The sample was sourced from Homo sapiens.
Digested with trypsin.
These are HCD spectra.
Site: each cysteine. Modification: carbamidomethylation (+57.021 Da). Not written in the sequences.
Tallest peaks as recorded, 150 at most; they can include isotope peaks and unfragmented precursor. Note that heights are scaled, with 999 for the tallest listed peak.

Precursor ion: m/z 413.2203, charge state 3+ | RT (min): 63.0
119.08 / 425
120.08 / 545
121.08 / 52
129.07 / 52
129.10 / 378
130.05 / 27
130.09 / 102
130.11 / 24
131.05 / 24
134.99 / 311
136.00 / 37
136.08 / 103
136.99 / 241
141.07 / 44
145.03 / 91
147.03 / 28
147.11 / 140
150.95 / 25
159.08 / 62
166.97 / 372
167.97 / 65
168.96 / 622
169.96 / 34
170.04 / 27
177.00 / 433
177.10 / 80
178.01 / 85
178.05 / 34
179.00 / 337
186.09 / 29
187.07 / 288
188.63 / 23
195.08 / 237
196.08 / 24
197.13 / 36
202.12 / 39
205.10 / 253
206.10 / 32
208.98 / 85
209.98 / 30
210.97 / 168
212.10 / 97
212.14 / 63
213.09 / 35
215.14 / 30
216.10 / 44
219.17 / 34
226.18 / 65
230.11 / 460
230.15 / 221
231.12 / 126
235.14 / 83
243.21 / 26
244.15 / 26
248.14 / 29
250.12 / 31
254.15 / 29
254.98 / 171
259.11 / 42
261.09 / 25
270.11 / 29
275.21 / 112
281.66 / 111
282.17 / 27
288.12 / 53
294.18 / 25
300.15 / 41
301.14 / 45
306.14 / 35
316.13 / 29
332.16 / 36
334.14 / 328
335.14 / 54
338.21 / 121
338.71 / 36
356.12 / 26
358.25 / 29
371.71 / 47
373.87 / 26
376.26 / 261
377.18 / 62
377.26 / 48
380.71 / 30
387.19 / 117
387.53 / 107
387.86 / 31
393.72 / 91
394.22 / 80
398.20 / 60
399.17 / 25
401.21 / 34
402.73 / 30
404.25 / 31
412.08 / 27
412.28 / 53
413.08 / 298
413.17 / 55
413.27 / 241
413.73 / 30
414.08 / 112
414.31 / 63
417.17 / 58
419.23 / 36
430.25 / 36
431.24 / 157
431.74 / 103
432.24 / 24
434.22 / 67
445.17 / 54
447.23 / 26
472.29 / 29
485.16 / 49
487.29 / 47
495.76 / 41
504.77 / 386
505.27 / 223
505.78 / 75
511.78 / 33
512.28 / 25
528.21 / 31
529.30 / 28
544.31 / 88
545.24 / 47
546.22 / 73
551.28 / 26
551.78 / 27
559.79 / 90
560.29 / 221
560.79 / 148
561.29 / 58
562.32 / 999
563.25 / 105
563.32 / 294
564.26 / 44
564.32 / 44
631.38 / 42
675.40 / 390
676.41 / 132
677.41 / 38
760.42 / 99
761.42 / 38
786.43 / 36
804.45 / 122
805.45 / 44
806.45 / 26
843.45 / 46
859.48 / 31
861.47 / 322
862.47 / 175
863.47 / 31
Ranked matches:
#1 TQFGEIGETKK	firm, 99%
Precursor mass error: +3.3 ppm | Intensity explained: 57% | Bonds covered: 8 of 10 | Source protein: Outer dynein arm-docking complex subunit 4 (ODAD4, Q96NG3) | Organism: Homo sapiens
Peak assignments:
147.11	y1
275.21	y2
376.26	y3
188.63	y3(2+)
562.32	y5
281.66	y5(2+)
675.40	y6
338.21	y6(2+)
804.45	y7
402.73	y7(2+)
861.47	y8
431.24	y8(2+)
504.77	y9(2+)
230.11	b2
377.18	b3
563.25	b5
129.10	y1-18
130.09	y1-17
358.25	y3-18
487.29	y4-18
244.15	y4-18(2+)
544.31	y5-18
786.43	y7-18
393.72	y7-18(2+)
843.45	y8-18
495.76	y9-18(2+)
559.79	y10-18(2+)
560.29	y10-17(2+)
212.10	b2-18
213.09	b2-17
417.17	b4-17
545.24	b5-18
546.22	b5-17
202.12	a2
159.08	int(GE-28)
177.10	int(FG-28)
187.07	int(GE)
205.10	int(FG)
212.14	int(TK-18)
230.15	int(TK)
300.15	int(GEI)
316.13	int(FGE-18)
334.14	int(FGE)
447.23	int(FGEI)
120.08	F immonium
121.08	F immonium M+1
130.11	y1-18 M+1
206.10	int(FG) M+1
231.12	b2 M+1
282.17	y5(2+) M+1
335.14	int(FGE) M+1
338.71	y6(2+) M+1
377.26	y3 M+1
394.22	y7-18(2+) M+1
431.74	y8(2+) M+1
432.24	y8(2+) M+2
505.27	y9(2+) M+1
505.78	y9(2+) M+2
560.79	y10-17(2+) M+1
561.29	y10-17(2+) M+2
563.32	y5 M+1
564.32	y5 M+2
676.41	y6 M+1
677.41	y6 M+2
805.45	y7 M+1
806.45	y7 M+2
862.47	y8 M+1
863.47	y8 M+2